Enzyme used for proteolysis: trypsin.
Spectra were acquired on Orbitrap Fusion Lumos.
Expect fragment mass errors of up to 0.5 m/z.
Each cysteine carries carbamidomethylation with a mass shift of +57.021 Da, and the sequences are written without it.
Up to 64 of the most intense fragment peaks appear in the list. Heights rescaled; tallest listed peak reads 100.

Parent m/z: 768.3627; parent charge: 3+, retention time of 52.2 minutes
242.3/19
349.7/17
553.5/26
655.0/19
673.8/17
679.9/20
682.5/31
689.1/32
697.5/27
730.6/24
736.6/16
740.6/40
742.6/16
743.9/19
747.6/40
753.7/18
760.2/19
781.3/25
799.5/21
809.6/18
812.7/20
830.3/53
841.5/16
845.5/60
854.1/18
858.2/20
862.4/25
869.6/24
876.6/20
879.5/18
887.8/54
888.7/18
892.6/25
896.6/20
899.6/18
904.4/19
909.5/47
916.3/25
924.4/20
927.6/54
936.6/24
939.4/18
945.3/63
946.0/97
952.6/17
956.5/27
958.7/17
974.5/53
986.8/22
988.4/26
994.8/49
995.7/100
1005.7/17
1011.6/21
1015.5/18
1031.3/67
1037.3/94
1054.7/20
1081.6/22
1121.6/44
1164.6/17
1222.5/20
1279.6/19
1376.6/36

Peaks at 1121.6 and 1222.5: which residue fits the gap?
Peak-to-peak difference 100.9; matches threonine (T), residue mass 101.0.

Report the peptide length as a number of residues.
19 residues long.

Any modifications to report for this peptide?
No modifications to list.

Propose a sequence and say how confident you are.
ETPPRFAQPGTFEYEYSQR (99%)

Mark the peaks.
679.9: y11-H2O++
682.5: y5
689.1: y11++
743.9: y12-H2O++
799.5: b7
845.5: y6
899.6: a8
909.5: b8-H2O
927.6: b8
956.5: y7-H2O
974.5: y7
1037.3: y17++
1081.6: b10
1121.6: y8
1164.6: b11-H2O
1222.5: y9
1279.6: y10
1376.6: y11

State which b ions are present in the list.
b7, b8 and b10.

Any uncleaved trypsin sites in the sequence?
1, on the C-terminal side of R5.

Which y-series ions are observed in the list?
y5, y6, y7, y8, y9, y10, y11 and y17.

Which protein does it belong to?
Splicing factor, proline- and glutamine-rich isoform X1 (SFPQ, A0A6J0UV14), residues 475 to 493.